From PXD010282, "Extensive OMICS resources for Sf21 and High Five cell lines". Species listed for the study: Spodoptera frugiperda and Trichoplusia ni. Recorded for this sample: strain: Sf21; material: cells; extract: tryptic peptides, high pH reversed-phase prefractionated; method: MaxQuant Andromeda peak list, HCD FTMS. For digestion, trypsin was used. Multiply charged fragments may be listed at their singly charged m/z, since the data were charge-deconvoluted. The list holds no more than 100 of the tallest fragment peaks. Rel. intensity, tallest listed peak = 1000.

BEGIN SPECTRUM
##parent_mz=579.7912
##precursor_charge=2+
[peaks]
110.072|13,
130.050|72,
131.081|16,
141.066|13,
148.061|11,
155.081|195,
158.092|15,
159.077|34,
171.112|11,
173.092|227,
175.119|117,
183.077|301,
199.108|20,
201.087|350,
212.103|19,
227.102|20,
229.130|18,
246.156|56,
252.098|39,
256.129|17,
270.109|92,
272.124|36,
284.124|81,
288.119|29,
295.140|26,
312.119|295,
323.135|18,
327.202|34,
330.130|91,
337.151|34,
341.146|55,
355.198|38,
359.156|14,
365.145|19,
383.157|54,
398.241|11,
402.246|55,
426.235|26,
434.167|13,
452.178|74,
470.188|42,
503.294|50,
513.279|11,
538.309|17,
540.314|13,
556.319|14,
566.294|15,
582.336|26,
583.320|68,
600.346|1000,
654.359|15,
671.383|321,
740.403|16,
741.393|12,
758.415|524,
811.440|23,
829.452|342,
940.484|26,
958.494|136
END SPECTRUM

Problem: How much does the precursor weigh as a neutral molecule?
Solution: From (m/z − 1.00728) × 2 we get 1157.568 Da.

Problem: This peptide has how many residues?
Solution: Number of residues: 12.

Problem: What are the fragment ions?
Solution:
y1	175.119
y2	246.156
y4	402.246
y5	503.294
y6	600.346
y7	671.383
y8	758.415
y9	829.452
y10	958.494
b2	201.087
b3	330.130
y1-17	158.092
y2-17	229.130
y6-18	582.336
y6-17	583.320
y7-17	654.359
y8-18	740.403
y8-17	741.393
y9-18	811.440
y10-18	940.484
b2-18	183.077
b3-18	312.119
b4-18	383.157
b5-18	470.188
a2	173.092
internal AS-28	131.081
internal AS-18	141.066
internal AS	159.077
internal VA	171.112
internal PT	199.108
internal SAP	256.129
internal EAS-18	270.109
internal AEA	272.124
internal EAS	288.119
internal PTGV	355.198
internal AEAS	359.156
internal PTGVA	426.235

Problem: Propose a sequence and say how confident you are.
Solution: EAEASAPTGVAR, 0.99

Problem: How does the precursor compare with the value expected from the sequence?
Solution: Theoretical m/z 579.7911; mass error +0.2 ppm.

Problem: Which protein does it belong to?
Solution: Nucleoprotein TPR (LOC118272707, A0A9R0D9F8, Spodoptera frugiperda), residues 2181 to 2192 (other genes whose proteins hold it: 1).